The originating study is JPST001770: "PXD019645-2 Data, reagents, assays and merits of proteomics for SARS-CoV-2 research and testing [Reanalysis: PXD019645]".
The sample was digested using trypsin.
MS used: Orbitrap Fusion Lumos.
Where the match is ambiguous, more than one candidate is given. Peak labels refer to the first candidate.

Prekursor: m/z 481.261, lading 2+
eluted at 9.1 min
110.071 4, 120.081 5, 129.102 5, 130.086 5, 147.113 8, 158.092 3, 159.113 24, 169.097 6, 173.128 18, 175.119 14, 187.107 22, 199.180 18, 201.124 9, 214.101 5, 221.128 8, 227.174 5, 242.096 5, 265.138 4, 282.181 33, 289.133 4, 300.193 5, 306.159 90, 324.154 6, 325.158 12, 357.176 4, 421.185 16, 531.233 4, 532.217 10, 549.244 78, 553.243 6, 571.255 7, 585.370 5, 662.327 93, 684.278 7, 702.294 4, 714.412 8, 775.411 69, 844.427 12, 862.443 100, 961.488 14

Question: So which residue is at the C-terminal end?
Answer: Arginine, written R.

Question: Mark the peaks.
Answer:
- 175.12: y1
- 306.16: y2
- 421.19: y3
- 549.24: y4
- 662.33: y5
- 775.41: y6
- 862.44: y7
- 187.11: b2
- 300.19: b3
- 158.09: y1-NH3
- 289.13: y2-NH3
- 531.23: y4-H2O
- 532.22: y4-NH3
- 844.43: y7-H2O
- 169.10: b2-H2O
- 282.18: b3-H2O
- 159.11: a2
- 173.13: int. SL-CO
- 199.18: int. LI-CO
- 201.12: int. SL
- 227.17: int. LI
- 357.18: int. IQD

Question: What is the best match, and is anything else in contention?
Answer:
* VSLIQDMR - 99%

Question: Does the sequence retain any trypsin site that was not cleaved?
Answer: Zero missed sites.

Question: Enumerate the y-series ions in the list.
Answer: y1, y2, y3, y4, y5, y6 and y7.

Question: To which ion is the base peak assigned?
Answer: What appears at m/z 862.443 is y7, namely the last 7 residues (SLIQDMR), charge 1+.